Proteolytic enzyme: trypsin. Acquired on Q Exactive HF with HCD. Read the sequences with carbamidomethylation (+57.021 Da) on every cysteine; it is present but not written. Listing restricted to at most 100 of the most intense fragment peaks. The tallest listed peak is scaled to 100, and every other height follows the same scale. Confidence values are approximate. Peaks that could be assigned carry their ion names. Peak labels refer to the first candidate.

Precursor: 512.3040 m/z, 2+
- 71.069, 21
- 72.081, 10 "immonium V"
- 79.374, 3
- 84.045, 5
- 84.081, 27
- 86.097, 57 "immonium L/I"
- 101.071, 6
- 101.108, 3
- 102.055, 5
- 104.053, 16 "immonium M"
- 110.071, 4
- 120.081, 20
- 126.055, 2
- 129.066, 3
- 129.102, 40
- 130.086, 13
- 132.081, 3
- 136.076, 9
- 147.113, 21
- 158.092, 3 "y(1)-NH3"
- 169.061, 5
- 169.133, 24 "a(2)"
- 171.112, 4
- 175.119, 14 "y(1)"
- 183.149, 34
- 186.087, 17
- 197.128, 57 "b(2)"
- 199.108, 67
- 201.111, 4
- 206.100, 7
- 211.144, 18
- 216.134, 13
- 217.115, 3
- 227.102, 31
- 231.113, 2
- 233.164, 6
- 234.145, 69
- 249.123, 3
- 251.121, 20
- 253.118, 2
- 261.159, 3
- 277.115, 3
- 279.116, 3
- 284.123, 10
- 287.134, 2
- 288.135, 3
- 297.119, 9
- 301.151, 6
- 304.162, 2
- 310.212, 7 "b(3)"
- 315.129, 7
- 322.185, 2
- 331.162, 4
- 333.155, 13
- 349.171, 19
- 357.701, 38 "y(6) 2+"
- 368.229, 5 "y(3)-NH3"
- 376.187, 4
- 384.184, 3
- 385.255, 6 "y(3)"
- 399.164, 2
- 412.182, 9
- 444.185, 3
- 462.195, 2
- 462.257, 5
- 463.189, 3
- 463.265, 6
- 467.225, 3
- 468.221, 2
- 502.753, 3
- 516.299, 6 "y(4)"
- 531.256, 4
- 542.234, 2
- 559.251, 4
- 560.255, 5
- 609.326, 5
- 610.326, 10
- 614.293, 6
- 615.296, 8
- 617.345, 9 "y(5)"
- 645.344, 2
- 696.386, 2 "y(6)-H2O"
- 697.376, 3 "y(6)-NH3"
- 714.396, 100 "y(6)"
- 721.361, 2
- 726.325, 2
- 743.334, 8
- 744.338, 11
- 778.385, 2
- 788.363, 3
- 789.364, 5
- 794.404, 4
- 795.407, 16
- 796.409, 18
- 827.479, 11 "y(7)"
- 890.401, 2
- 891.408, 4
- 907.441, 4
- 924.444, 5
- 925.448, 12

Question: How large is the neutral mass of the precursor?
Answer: 1022.593 Da, which is the difference m/z − 1.00728 multiplied by 2.

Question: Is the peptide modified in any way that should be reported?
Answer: No.

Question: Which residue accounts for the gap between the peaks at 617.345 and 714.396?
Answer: With a residue mass of 97.053, proline (P) matches the gap of 97.051.

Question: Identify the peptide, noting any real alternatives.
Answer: VPIPTMPIR
ID confidence: 99%
Other contenders: -

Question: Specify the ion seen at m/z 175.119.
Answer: For m/z 175.119, the assignment is y(1): the last residue (R), charge 1+.

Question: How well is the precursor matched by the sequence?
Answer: From the calculated m/z, 512.3046, an error of -1.2 ppm follows.